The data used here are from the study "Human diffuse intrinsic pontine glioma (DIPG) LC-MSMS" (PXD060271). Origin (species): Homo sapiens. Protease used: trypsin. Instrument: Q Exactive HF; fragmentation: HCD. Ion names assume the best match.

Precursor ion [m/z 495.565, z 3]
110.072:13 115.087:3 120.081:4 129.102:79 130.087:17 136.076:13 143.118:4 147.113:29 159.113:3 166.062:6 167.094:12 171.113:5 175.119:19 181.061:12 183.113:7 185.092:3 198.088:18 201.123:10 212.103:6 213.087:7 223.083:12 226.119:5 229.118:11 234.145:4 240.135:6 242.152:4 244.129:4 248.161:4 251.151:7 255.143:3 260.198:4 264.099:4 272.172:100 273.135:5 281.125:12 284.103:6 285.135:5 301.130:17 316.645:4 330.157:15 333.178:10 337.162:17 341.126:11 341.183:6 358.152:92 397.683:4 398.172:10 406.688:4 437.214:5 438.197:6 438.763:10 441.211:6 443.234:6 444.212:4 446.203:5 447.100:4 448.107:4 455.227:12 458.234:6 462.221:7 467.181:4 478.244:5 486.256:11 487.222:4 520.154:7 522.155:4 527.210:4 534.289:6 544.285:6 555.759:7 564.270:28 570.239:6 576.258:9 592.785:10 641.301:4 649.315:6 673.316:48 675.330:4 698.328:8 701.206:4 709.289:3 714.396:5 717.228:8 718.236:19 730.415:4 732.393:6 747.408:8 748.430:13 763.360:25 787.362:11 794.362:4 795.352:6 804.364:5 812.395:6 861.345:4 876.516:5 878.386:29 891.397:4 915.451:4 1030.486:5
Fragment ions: 147.113 -> y1 | 333.178 -> y3 | 167.094 -> y3^2 | 462.221 -> y4 | 576.258 -> y5 | 673.316 -> y6 | 337.162 -> y6^2 | 787.362 -> y7 | 915.451 -> y8 | 458.234 -> y8^2 | 1030.486 -> y9 | 564.270 -> y10^2 | 441.211 -> y11^3 | 358.152 -> b2 | 570.239 -> b4 | 698.328 -> b5 | 406.688 -> b6^2 | 129.102 -> y1-H2O | 130.087 -> y1-NH3 | 444.212 -> y4-H2O | 555.759 -> y10-NH3^2 | 794.362 -> b6-H2O | 795.352 -> b6-NH3 | 397.683 -> b6-H2O^2 | 398.172 -> b6-NH3^2 | 446.203 -> b7-H2O^2 | 330.157 -> a2 | 341.183 -> internal PDK | 455.227 -> internal PDKN | 527.210 -> internal PNEGE | 110.072 -> H immonium | 136.076 -> Y immonium
Top candidate: YH[Carbamidomethyl]PDKNPNEGEK
Est. probability: 0.50
Alternatives: [Carbamidomethyl]-YHPDKNPNEGEK, probability 0.25
The site of the modification is ambiguous.